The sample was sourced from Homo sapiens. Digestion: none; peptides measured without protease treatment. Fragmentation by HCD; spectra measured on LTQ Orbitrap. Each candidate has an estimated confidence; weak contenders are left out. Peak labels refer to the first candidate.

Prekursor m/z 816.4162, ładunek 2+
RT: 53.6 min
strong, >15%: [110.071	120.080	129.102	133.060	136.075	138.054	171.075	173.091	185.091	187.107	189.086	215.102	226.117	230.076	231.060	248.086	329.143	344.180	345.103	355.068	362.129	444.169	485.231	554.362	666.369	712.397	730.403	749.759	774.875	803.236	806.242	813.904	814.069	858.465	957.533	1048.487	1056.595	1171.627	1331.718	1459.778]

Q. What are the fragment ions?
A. 730.403 b7, 1171.627 b11, 957.533 b9, 230.076 y2-H2O, 485.231 b5-H2O, 1056.595 b10, 345.103 y3-NH3, 362.129 y3, 187.107 int. VD-CO, 215.102 int. VD, 858.465 b8, 189.086 b2, 133.060 y1, 712.397 b7-H2O, 248.086 y2, 329.143 int. DVN, 231.060 y2-NH3, 444.169 y4-NH3, 171.075 b2-H2O

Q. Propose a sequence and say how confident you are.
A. STNSLKVQVVDVNDN, 0.99

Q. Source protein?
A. Protocadherin-1 (PCDH1, Q08174), residues 488 to 502.

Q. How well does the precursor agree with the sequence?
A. The deviation from the calculated m/z of 816.4154 is +1.0 ppm.

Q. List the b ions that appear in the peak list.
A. b2, b7, b8, b9, b10 and b11.